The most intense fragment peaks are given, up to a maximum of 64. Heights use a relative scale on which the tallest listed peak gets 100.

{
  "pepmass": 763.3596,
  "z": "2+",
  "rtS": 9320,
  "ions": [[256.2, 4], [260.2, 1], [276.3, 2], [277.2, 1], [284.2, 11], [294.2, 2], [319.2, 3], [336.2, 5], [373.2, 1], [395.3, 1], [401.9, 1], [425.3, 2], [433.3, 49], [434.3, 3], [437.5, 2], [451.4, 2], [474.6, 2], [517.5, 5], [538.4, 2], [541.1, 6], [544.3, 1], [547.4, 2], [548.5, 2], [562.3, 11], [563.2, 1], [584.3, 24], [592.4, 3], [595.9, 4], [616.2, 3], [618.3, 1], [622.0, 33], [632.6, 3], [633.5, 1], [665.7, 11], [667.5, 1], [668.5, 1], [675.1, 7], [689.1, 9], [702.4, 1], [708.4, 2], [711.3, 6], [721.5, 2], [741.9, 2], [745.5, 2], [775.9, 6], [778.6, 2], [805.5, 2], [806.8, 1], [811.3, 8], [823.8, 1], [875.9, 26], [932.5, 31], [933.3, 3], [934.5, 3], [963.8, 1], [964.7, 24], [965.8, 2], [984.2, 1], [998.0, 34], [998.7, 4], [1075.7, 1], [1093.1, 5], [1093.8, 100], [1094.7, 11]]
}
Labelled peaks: 336.2 = y2 +WM | 433.3 = y3 +P | 562.3 = y4 +E | 592.4 = b2 +(tmtpro)-TW | 721.5 = b3 +E | 964.7 = b5 +GW | 1093.8 = b6 +E | 319.2 = y2-NH3 | 434.3 = y3 M+1 | 563.2 = y4 M+1 | 965.8 = b5 M+1 | 1094.7 = b6 M+1
Shortlist:
- (tmtpro)-TWEGWEPWM 99%
Modifications: a TMTpro tag on the N-terminus; Precursor error: +0.9 ppm; Bonds covered: 5 of 8; From protein: DNA-dependent protein kinase catalytic subunit (PRKDC, P78527); Position in protein: 4120-4128; Organism: Homo sapiens; Observed mass: 1524.705 Da; Stretches of unproven order: T1-W2, G4-W5, W8-M9

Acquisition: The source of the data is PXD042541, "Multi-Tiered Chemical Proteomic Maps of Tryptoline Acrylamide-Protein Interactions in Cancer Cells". Sample species: Homo sapiens. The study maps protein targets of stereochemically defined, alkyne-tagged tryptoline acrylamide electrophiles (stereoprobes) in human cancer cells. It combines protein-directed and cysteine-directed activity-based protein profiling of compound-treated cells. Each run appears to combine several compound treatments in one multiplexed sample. The peptides come from proteins digested with trypsin. Ion dissociation was performed by CID. Fragment tolerance: 0.5 m/z.